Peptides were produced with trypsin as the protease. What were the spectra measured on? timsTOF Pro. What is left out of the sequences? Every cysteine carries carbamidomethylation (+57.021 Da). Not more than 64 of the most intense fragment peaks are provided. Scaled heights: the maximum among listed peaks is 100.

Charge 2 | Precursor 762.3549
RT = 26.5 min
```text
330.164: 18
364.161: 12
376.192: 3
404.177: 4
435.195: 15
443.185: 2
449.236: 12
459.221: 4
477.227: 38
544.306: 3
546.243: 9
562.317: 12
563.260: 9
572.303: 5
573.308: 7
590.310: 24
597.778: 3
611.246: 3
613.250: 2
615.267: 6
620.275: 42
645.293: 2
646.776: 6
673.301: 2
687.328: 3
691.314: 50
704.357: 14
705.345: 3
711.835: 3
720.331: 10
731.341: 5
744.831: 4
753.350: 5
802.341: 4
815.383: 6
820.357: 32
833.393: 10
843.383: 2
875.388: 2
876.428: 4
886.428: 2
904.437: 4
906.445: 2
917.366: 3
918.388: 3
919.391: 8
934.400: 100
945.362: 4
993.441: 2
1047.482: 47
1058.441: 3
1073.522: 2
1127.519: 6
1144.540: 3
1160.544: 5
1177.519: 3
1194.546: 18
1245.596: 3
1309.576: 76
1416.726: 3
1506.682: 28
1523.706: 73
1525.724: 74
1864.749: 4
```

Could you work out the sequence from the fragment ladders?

Precursor (2+) at m/z 762.3549: neutral mass 1522.695 Da.

y series, read from the C-terminus, beginning at water plus a proton (19.018):
y(n) 364.161: +345.143 = an unresolved gap
y(n) 435.195: +71.034 = A
y(n) 563.260: +128.065 = Q
y(n) 620.275: +57.015 = G
y(n) 691.314: +71.039 = A
y(n) 820.357: +129.043 = E
y(n) 934.400: +114.043 = N
y(n) 1047.482: +113.082 = L/I
y(n) 1194.546: +147.064 = F
y(n) 1309.576: +115.030 = D
Subtract the last y ion from the whole peptide (MH+): 214.13 = a gap that may be L/I + T (this step gives no order)

Start at 1.007 (a proton) and follow the b series from the N-terminus:
b(n) 330.164: +329.157 = an unresolved gap
b(n) 477.227: +147.063 = F
b(n) 590.310: +113.083 = L/I
b(n) 704.357: +114.047 = N
b(n) 833.393: +129.036 = E
b(n) 904.437: +71.044 = A
b(n) 1160.544: +256.107 = tentatively Q + Q
From the end of the b ladder to the whole peptide (MH+, less water): 345.15 = an unresolved gap

Together the steps give <214.13>DFLNEAGQA<345.143>, with each open stretch written as its mass. Any L could be I.

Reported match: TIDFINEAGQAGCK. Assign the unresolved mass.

214.13: TI, 214.132 by calculation
345.143: GC(cam)K, 345.147 by calculation
Whole peptide: calculated 1522.709 Da, measured 1522.695.

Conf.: 99%
Marked peaks: 364.161 y3 | 435.195 y4 | 563.260 y5 | 620.275 y6 | 691.314 y7 | 820.357 y8 | 934.400 y9 | 1047.482 y10 | 1194.546 y11 | 597.778 y11(2+) | 1309.576 y12 | 711.835 y13(2+) | 330.164 b3 | 477.227 b4 | 590.310 b5 | 704.357 b6 | 833.393 b7 | 904.437 b8 | 1160.544 b11 | 802.341 y8-H2O | 917.366 y9-NH3 | 1177.519 y11-NH3 | 646.776 y12-NH3(2+) | 459.221 b4-H2O | 572.303 b5-H2O | 687.328 b6-NH3 | 815.383 b7-H2O | 886.428 b8-H2O | 449.236 a4 | 562.317 a5 | 753.350 p-H2O(2+) | 1523.706 p